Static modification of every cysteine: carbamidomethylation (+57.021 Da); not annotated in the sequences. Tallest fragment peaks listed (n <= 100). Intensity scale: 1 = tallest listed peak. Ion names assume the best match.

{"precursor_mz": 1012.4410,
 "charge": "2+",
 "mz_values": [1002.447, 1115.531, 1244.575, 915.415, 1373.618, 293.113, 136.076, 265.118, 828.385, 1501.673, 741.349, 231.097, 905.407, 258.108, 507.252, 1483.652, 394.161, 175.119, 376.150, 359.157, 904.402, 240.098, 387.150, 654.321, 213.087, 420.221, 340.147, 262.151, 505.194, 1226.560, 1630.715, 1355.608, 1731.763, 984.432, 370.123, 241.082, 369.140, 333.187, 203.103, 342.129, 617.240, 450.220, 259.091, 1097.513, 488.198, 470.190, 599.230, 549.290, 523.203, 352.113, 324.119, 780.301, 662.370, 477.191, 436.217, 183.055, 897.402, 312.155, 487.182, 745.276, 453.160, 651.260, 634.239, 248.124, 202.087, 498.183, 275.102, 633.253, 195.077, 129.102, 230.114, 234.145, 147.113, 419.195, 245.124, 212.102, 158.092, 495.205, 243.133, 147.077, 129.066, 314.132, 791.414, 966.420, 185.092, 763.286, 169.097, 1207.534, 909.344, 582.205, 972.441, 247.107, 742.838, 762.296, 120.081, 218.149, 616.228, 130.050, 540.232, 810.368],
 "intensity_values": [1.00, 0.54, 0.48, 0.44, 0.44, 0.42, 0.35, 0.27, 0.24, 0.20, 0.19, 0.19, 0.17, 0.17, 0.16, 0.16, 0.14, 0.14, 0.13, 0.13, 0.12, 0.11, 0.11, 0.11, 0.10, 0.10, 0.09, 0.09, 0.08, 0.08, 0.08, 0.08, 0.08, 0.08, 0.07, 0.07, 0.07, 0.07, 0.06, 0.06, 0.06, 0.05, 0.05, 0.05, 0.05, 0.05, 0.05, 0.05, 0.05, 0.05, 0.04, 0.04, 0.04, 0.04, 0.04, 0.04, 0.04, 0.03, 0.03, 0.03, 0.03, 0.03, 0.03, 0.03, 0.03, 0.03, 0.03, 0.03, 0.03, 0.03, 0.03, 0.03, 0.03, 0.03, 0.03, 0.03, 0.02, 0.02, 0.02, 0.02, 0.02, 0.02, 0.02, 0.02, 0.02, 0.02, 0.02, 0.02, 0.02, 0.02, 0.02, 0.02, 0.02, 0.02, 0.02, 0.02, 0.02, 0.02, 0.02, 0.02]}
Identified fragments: imm F at 120.081, imm Y at 136.076, y1-17 at 158.092, y1 at 175.119, int(ET-28) at 203.103, int(ET-18) at 213.087, int(EQ-28) at 230.114, int(ET) at 231.097, int(EQ-18) at 240.098, int(EE-18) at 241.082, int(EL) at 243.133, y2-17 at 245.124, int(EQ) at 258.108, int(EE) at 259.091, y2 at 262.151, a2 at 265.118, b2-18 at 275.102, b2 at 293.113, y3 at 333.187, int(TEQ) at 359.157, int(EQE-18) at 369.140, b3-18 at 376.150, int(EQE) at 387.150, b3 at 394.161, y4 at 420.221, int(ETEQ) at 488.198, a4 at 495.205, b4-18 at 505.194, y5 at 507.252, b4 at 523.203, b5-18 at 633.253, b5-17 at 634.239, b5 at 651.260, y6 at 654.321, y7 at 741.349, b6-18 at 762.296, b6 at 780.301, y8-18 at 810.368, y8 at 828.385, y9-18 at 897.402, b7 at 909.344, y9 at 915.415, y10-18 at 984.432, y10 at 1002.447, y11-18 at 1097.513, y11 at 1115.531, y12-18 at 1226.560, y12 at 1244.575, y13-18 at 1355.608, y13 at 1373.618, y14-18 at 1483.652, y14 at 1501.673, y15 at 1630.715, y16 at 1731.763
Proposed peptide: YETEQEELSSSSFSSASR (confidence 0.99)
PTMs: none; Elemental formula: C83H126N22O37; Explained intensity: 82%; Bonds covered: 16 of 17; Organism: Spodoptera frugiperda; Neutral mass: 2022.867 Da; Residues whose order the peaks leave open: Y1-E2

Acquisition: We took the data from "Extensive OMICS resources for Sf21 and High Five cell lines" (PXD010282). Organisms in this study: Spodoptera frugiperda and Trichoplusia ni. Sample conditions: strain: Sf21; material: cells; extract: tryptic peptides, high pH reversed-phase prefractionated; method: MaxQuant Andromeda peak list, HCD FTMS. The digest was prepared with trypsin. Processing: isotope clusters collapsed and converted to charge 1; other peaks left as measured.